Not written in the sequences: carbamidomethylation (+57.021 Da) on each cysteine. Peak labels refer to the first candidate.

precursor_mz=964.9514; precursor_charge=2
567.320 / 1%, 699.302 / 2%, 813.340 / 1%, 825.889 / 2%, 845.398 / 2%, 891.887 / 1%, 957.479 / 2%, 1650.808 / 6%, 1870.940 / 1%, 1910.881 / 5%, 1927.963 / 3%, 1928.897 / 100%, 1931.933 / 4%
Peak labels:
1928.897: parent
1650.808: y13
845.398: y6
699.302: b5
825.889: y13²⁺
813.340: b6
567.320: y4
891.887: b14²⁺
Candidate sequences:
1. YDYKENSALYDEKYK, highly likely, 90%
Modified residues: none | Molecular formula: C88H125N19O30 | Monoisotopic mass: 1927.8840 Da | Mass error: +2.2 ppm | Intensity explained: 88% | Bonds covered: 6 of 14 | Precursor neutral mass: 1927.888 Da | Order not shown by the fragments: Y1-D2, Y3-E5, S7-L9, Y10-D11, E12-Y14

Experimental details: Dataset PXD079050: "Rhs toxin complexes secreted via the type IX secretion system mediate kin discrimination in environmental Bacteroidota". The sample originates from Chryseobacterium nematophagum. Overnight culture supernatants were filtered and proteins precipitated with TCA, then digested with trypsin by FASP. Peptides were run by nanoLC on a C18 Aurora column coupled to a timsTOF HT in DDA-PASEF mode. Experimental condition: material: culture supernatant (secreted proteins); genotype: wild type; time: overnight culture; extract: TCA precipitation. Peptides were produced with trypsin as the protease. Source instrument: timsTOF HT.